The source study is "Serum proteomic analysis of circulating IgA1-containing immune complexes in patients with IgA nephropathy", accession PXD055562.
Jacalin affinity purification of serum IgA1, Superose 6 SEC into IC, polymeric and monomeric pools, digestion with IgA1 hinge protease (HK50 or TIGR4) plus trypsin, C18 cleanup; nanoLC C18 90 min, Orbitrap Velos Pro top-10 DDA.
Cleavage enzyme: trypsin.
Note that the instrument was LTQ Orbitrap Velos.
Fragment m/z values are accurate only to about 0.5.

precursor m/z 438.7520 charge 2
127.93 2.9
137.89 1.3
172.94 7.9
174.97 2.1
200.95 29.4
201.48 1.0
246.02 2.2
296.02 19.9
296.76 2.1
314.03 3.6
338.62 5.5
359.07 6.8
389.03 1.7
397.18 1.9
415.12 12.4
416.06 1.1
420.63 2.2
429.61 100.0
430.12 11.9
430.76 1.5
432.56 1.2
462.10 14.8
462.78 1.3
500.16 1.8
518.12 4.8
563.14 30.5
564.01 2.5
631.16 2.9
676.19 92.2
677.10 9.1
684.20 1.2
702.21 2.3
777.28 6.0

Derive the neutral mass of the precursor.
875.489 Da, from (m/z − 1.00728) × 2.

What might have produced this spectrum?
1. VTLTCLAR (high)

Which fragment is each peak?
a2 = 172.94 | y1 = 174.97 | b2 = 200.95 | y2 = 246.02 | b3-H2O = 296.02 | b3 = 314.03 | y6 2+ = 338.62 | y3 = 359.07 | b4 = 415.12 | b4 M+1 = 416.06 | p-H2O 2+ = 429.61 | y4 = 462.10 | b5-H2O = 500.16 | b5 = 518.12 | y5 = 563.14 | y5 M+1 = 564.01 | b6 = 631.16 | y6 = 676.19 | y6 M+1 = 677.10 | b7-H2O = 684.20 | b7 = 702.21 | y7 = 777.28